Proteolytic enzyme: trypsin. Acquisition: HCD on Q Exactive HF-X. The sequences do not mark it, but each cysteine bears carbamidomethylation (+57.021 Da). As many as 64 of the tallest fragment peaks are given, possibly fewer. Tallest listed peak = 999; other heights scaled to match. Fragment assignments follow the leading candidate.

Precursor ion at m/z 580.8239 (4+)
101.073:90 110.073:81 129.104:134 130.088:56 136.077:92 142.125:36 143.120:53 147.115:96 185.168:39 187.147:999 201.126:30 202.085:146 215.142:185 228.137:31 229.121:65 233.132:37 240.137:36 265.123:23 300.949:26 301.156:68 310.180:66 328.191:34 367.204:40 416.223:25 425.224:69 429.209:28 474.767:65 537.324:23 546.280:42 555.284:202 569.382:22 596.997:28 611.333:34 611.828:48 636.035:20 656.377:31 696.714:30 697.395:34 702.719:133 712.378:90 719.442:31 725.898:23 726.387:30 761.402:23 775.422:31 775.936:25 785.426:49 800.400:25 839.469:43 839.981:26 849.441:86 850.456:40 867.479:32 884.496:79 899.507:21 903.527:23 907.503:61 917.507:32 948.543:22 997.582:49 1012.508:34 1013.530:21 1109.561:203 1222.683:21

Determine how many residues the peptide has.
20 amino acid residues.

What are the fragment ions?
[(147.115, "y1 +K"), (310.180, "y2 +Y"), (611.333, "y5 +MGL"), (712.378, "y6 +T"), (849.441, "y7 +H"), (425.224, "y7²⁺"), (1012.508, "y8 +Y"), (1109.561, "y9 +P"), (555.284, "y9²⁺"), (611.828, "y10²⁺ +L"), (775.422, "y13²⁺ +VEV"), (839.469, "y14²⁺ +K"), (702.719, "y18³⁺"), (215.142, "b2 +TL"), (416.223, "b4 +SN"), (129.104, "y1-H2O"), (130.088, "y1-NH3"), (546.280, "y9-H2O²⁺"), (187.147, "a2"), (201.126, "int(LS)"), (202.085, "int(SN)"), (228.137, "int(VQ)"), (229.121, "int(VE)"), (301.156, "int(SNV)"), (328.191, "int(VEV)"), (101.073, "immonium Q"), (110.073, "immonium H"), (136.077, "immonium Y")]

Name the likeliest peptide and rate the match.
* TLSNVQKVEVLPYHTMGLYK | high, 99%

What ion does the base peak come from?
The peak at m/z 187.147 is a2: the first 2 residues (TL), charge 1+, minus CO.